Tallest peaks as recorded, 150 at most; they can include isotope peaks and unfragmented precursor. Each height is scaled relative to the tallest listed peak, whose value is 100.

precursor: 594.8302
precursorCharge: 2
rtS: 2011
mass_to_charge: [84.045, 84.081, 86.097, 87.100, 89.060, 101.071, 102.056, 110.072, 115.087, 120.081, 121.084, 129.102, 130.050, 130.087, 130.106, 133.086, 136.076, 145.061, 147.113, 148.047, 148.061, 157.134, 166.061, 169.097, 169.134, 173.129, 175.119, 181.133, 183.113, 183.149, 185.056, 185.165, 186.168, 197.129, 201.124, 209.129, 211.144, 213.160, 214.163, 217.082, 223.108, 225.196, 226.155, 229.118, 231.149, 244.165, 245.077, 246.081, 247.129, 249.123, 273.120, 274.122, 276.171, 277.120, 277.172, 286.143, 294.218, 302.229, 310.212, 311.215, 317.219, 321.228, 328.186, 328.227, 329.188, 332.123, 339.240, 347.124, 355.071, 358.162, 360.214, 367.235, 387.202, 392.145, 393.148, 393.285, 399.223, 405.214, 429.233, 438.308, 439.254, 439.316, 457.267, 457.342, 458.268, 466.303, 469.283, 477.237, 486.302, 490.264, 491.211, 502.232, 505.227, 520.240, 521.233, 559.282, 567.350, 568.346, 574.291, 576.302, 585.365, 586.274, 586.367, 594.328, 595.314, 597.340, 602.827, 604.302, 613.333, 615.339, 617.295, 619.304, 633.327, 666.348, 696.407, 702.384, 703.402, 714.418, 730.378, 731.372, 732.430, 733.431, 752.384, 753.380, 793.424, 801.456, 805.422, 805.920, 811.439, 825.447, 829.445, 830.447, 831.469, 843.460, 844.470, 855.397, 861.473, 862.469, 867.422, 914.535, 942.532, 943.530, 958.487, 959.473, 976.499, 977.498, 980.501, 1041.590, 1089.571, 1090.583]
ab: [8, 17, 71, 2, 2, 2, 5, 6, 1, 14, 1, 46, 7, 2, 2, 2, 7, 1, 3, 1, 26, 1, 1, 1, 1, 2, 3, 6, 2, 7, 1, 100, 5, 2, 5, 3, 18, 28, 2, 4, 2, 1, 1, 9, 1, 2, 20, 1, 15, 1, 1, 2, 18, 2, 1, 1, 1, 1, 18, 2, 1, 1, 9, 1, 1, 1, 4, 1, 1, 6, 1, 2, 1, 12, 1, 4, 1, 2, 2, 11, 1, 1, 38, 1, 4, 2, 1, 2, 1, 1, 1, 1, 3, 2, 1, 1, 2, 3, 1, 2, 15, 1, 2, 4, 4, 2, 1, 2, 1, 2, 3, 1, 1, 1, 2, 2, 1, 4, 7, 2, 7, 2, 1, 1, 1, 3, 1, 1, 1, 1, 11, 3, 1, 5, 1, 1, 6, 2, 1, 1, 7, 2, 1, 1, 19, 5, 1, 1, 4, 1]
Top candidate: VLDEFKPLVE
How sure: high
Competing matches: nothing close
Molecular formula: C56H89N11O17 | Precursor error: +1.7 ppm | Intensity explained: 75% | Bond coverage: 8 of 9 | Measured neutral mass: 1187.646 Da | Cleavage: one end was not made by the enzyme
Marked peaks:
148.061 → y1 +E
247.129 → y2 +V
360.214 → y3 +L
457.267 → y4 +P
585.365 → y5 +K
732.430 → y6 +F
861.473 → y7 +E
976.499 → y8 +D
213.160 → b2 +VL
328.186 → b3 +D
604.302 → b5 +EF
829.445 → b7 +KP
942.532 → b8 +L
1041.590 → b9 +V
130.050 → y1-18
229.118 → y2-18
439.254 → y4-18
567.350 → y5-18
714.418 → y6-18
843.460 → y7-18
958.487 → y8-18
959.473 → y8-17
811.439 → b7-18
185.165 → a2
576.302 → a5
801.456 → a7
914.535 → a8
183.149 → int(PL-28)
211.144 → int(PL)
217.082 → int(DE-28)
226.155 → int(KP)
245.077 → int(DE)
249.123 → int(EF-28)
276.171 → int(FK)
277.120 → int(EF)
310.212 → int(PLV)
339.240 → int(KPL)
358.162 → int(LDE)
387.202 → int(EFK-18)
392.145 → int(DEF)
405.214 → int(EFK)
438.308 → int(KPLV)
505.227 → int(LDEF)
520.240 → int(DEFK)
84.045 → imm. E-18
84.081 → imm. K-17
86.097 → imm. L/I
102.056 → imm. E
120.081 → imm. F
87.100 → imm. L/I 13C
121.084 → imm. F 13C
186.168 → a2 13C
214.163 → b2 13C
246.081 → int(DE) 13C
277.172 → int(FK) 13C
311.215 → int(PLV) 13C
329.188 → b3 13C
393.148 → int(DEF) 13C
458.268 → y4 13C
586.367 → y5 13C
733.431 → y6 13C
830.447 → b7 13C
844.470 → y7-18 13C
862.469 → y7 13C
943.530 → b8 13C
977.498 → y8 13C

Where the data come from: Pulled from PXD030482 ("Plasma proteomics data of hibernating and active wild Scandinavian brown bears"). Sample source (organism): Ursus arctos arctos. Protease used: trypsin. These are HCD spectra acquired on Q Exactive HF.